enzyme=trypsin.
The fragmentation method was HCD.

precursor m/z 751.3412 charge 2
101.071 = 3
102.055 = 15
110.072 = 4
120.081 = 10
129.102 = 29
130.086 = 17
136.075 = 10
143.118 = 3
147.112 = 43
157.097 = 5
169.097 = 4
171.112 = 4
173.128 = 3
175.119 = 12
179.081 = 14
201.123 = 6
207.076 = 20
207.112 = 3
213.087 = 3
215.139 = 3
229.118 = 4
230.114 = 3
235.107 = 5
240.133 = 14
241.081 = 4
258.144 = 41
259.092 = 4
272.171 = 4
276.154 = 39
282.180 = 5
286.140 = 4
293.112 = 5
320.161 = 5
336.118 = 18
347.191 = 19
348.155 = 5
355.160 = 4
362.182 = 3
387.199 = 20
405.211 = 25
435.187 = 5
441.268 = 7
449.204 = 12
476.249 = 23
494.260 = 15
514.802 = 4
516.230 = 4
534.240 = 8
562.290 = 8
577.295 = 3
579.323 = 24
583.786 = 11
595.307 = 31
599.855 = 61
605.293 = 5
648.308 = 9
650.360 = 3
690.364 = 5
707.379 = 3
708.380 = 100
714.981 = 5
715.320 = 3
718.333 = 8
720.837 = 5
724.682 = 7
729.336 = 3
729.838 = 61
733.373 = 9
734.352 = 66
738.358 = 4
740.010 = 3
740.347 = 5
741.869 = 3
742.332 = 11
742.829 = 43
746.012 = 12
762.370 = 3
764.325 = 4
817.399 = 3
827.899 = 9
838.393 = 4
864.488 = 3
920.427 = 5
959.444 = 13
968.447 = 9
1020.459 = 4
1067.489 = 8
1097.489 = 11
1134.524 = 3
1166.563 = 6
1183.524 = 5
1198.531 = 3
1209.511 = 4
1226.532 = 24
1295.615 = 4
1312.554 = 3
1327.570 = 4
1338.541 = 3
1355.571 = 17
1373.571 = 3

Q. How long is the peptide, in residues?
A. 11 residues.

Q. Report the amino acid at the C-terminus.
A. It is lysine (K).

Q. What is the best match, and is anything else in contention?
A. (+43.01)-YEVFRTEEEEK
P(correct): 0.99

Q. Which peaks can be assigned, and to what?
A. 147.11 -> y1, 742.83 -> p-NH3++, 258.14 -> y2-H2O, 276.15 -> y2, 129.10 -> y1-H2O, 1226.53 -> b9, 207.08 -> b1, 387.20 -> RTE internal, 336.12 -> b2, 130.09 -> y1-NH3, 1355.57 -> b10, 102.06 -> E immonium, 179.08 -> a1, 1097.49 -> b8, 583.79 -> y9++, 742.33 -> p-H2O++, 136.08 -> Y immonium, 120.08 -> F immonium, 648.31 -> y10++, 968.45 -> b7, 534.24 -> y4, 1067.49 -> y8, 1166.56 -> y9, 435.19 -> b3, 920.43 -> y7, 738.36 -> b5, 1209.51 -> b9-NH3, 516.23 -> y4-H2O, 1295.62 -> y10, 1327.57 -> a10, 764.33 -> y6, 1198.53 -> a9, 1338.54 -> b10-NH3

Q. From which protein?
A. Ubiquitin carboxyl-terminal hydrolase isozyme L3 (UCHL3, P15374), residues 62 to 72.

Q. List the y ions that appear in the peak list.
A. y1, y2, y4, y6, y7, y8, y9 and y10.